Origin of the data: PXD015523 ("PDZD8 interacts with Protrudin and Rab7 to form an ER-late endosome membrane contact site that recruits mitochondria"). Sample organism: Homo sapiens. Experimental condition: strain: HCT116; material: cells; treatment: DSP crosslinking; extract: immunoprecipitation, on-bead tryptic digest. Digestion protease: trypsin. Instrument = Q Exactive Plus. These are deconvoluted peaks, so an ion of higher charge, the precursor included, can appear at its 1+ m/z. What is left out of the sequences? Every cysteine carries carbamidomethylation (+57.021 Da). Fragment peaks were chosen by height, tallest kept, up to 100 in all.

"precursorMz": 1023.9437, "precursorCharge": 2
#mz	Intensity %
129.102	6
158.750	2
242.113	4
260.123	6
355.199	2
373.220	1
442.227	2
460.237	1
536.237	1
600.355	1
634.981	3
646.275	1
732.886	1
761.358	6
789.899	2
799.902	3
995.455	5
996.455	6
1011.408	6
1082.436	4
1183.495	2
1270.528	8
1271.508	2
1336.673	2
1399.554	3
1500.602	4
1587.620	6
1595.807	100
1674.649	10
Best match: SATLSSTESTASEMQEEMK (very high, 99%)
Chemical formula: C80H135N21O37S2; Calculated mass: 2045.8769 Da; Intensity explained: 33%; Bonds covered: 10 of 18; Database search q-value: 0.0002; Protein match: A-kinase anchor protein 12 (AKAP12, Q02952); Taxon: Homo sapiens
Fragment matches: [(129.102, "y1-H2O"), (242.113, "b3-H2O"), (260.123, "b3"), (355.199, "b4-H2O"), (442.227, "b5-H2O"), (460.237, "b5"), (536.237, "y4"), (646.275, "y5-H2O"), (1011.408, "y8"), (1082.436, "y9"), (1183.495, "y10"), (1270.528, "y11"), (1399.554, "y12"), (1500.602, "y13"), (1587.620, "y14"), (1674.649, "y15")]